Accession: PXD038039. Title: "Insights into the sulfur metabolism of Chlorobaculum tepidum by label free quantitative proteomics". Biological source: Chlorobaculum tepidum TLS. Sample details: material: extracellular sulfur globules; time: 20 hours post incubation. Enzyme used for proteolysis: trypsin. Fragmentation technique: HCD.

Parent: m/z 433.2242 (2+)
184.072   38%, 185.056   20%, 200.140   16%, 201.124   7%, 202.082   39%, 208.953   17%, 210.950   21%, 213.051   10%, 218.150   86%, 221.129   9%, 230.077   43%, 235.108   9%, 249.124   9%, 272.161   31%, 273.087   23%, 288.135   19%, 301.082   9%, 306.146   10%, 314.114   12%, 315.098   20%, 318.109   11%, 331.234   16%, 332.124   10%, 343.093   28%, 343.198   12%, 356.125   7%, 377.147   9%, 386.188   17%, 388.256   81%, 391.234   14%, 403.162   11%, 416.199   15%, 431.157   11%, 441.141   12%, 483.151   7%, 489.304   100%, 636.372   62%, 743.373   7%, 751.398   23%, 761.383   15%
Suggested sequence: NDFTGLAK [near certain, 99%]
Modified residues: none
Calculated monoisotopic mass: 864.4341 Da
Intensity explained: 64%
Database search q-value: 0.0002
From protein: DsrK protein (dsrK, Q8KAC0)
Measured neutral mass: 864.434 Da
Matched peaks:
489.304,y5+
218.150,y2+
388.256,y4+
636.372,y6+
230.077,b2+
202.082,a2+
272.161,int. TGL
751.398,y7+
288.135,int. FTG-H2O
331.234,y3+
200.140,y2-H2O+
343.198,int. TGLA
306.146,int. FTG
213.051,b2-NH3+
377.147,b3+
249.124,int. FT
221.129,int. FT-CO
201.124,y2-NH3+